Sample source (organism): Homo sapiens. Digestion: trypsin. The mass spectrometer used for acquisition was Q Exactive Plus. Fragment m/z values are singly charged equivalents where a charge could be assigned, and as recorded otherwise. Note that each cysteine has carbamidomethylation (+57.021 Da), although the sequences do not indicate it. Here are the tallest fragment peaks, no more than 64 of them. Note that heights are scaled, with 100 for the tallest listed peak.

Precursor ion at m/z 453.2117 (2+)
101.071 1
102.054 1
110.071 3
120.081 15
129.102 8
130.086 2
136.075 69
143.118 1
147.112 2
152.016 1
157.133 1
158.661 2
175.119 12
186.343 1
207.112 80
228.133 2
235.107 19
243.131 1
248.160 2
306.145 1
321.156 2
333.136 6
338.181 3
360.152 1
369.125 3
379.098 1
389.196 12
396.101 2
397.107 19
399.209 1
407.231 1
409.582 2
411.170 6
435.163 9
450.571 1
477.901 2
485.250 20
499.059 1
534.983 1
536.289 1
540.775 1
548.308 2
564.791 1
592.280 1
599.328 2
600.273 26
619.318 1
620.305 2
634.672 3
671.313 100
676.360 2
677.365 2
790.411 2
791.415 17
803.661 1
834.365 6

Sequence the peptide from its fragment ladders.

Precursor record: m/z 453.2117 | charge 2+ | neutral mass 904.409 Da.

y ions: C-terminus first, starting mass water plus a proton (19.018):
y1 175.119: +156.101 = R
y2 338.181: +163.062 = Y
y3 485.250: +147.069 = F
y4 600.273: +115.023 = D
y5 671.313: +71.040 = A
Going from the last y ion to the whole peptide (MH+): 234.10 = perhaps A + Y, or F + S, or H + P (order unknown)

Series: b; read from: N-terminus; start: a proton (1.007):
b2 235.107: +234.100 = perhaps A + Y, or F + S, or H + P (order unknown)
b3 306.145: +71.038 = A

Reading, N- to C-terminus: (234.100 Da)ADFYR (unresolved stretches are given as masses).

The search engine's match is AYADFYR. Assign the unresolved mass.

234.100 = AY (calculated 234.100)
The whole peptide comes to 904.408 Da, against 904.409 measured.

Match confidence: confident, 99%
Fragment assignments:
* 671.313 = y5
* 207.112 = a2
* 136.075 = imm Y
* 600.273 = y4
* 485.250 = y3
* 235.107 = b2
* 120.081 = imm F
* 175.119 = y1
* 338.181 = y2
* 321.156 = y2-NH3
* 306.145 = b3